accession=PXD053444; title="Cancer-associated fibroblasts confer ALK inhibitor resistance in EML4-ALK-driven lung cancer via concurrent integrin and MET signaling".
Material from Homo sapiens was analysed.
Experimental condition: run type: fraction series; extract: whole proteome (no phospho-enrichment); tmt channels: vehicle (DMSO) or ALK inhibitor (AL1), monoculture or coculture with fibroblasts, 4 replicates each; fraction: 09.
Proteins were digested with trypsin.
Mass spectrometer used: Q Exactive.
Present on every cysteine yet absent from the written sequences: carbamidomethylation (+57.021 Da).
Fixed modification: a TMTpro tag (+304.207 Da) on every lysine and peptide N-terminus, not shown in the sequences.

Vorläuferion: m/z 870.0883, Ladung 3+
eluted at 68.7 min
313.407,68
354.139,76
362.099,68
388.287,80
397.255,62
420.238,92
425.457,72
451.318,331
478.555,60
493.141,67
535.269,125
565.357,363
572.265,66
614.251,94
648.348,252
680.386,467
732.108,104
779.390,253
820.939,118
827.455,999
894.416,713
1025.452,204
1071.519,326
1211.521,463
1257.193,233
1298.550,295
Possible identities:
#1 DDLMDMDASQQNLFDNK	99%
Mods: only the fixed ones; Precursor error: -0.4 ppm; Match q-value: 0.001; Source protein: Huntingtin-interacting protein 1 (HIP1, O00291); Residues: 330-346; Species: Homo sapiens
Peak assignments: 362.099 = int DMD; 420.238 = b1+; 451.318 = y1+; 493.141 = int MDMD; 535.269 = b2+; 565.357 = y2+; 648.348 = b3+; 680.386 = y3+; 779.390 = b4+; 827.455 = y4+; 894.416 = b5+; 1025.452 = b6+; 1211.521 = b8+; 1298.550 = b9+